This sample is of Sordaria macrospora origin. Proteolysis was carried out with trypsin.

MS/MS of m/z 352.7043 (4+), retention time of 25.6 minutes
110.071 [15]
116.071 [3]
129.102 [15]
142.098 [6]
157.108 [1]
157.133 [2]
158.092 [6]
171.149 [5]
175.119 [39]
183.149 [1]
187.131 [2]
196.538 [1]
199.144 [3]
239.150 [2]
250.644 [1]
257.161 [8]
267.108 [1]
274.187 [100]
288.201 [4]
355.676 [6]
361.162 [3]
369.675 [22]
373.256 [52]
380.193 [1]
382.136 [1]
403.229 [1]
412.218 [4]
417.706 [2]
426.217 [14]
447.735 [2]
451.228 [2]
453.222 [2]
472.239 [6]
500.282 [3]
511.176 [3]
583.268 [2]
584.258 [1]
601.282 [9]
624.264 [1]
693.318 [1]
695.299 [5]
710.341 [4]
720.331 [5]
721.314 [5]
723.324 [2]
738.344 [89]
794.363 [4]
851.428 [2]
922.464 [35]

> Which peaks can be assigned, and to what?
y(1): 175.119
y(2): 274.187
y(3): 373.256
y(3) 2+: 187.131
b(4): 472.239
b(5): 601.282
b(6): 738.344
b(6) 2+: 369.675
b(7): 851.428
b(7) 2+: 426.217
b(8): 922.464
y(1)-H2O: 157.108
y(1)-NH3: 158.092
y(2)-NH3: 257.161
b(5)-H2O: 583.268
b(5)-NH3: 584.258
b(6)-H2O: 720.331
b(6)-NH3: 721.314
b(6)-NH3 2+: 361.162
b(7)-NH3 2+: 417.706
b(8)-NH3 2+: 453.222
int. VV-CO: 171.149
int. VV: 199.144
int. EH: 267.108
int. EHI: 380.193
int. DEH: 382.136
int. EHIA: 451.228
int. EDEH: 511.176
immonium H: 110.071

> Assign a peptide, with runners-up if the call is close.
{"KVEDEHIAIVVR": "99%"}

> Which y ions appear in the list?
y1, y2 and y3.

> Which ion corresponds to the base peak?
What appears at m/z 274.187 is y(2), namely the last 2 residues (VR), charge 1+.

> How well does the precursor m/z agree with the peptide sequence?
Referenced to the computed m/z of 352.7043, the error is 0.0 ppm.

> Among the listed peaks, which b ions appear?
b4, b5, b6, b7 and b8.